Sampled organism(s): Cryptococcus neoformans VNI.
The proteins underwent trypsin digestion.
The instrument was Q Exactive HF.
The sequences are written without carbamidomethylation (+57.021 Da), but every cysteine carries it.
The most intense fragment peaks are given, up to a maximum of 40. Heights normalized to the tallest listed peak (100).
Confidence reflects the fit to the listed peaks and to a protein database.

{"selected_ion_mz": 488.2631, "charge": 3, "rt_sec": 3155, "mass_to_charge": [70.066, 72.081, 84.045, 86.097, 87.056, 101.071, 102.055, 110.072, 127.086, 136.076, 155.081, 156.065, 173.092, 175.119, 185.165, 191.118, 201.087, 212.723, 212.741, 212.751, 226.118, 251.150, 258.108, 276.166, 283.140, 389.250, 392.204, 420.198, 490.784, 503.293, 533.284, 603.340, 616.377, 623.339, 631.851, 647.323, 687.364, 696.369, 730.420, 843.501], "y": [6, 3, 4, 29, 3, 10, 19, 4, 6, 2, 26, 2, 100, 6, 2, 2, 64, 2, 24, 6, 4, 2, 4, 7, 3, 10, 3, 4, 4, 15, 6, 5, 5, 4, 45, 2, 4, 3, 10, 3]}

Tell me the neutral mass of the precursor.
Evaluating 3 × (m/z − 1.00728) gives 1461.767 Da.

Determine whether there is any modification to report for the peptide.
None to report.

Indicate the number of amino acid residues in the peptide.
Residues: 13.

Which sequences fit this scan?
AEGPQHINLNLTR [99%]

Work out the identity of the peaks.
175.119	y1
276.166	y2
389.250	y3
503.293	y4
616.377	y5
730.420	y6
843.501	y7
490.784	y8++
603.340	y10++
631.851	y11++
696.369	y12++
201.087	b2
258.108	b3
623.339	y11-NH3++
687.364	y12-H2O++
173.092	a2
127.086	int GP-CO
155.081	int GP
226.118	int PQ
251.150	int HI
283.140	int GPQ
420.198	int GPQH
70.066	immonium P
84.045	immonium E-H2O
86.097	immonium L/I
87.056	immonium N
101.071	immonium Q
102.055	immonium E
110.072	immonium H

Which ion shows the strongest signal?
For m/z 173.092, the assignment is a2: the first 2 residues (AE), charge 1+, minus CO.

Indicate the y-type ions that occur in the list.
y1, y2, y3, y4, y5, y6, y7, y8, y10, y11 and y12.

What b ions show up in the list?
b2 and b3.

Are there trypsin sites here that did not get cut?
None.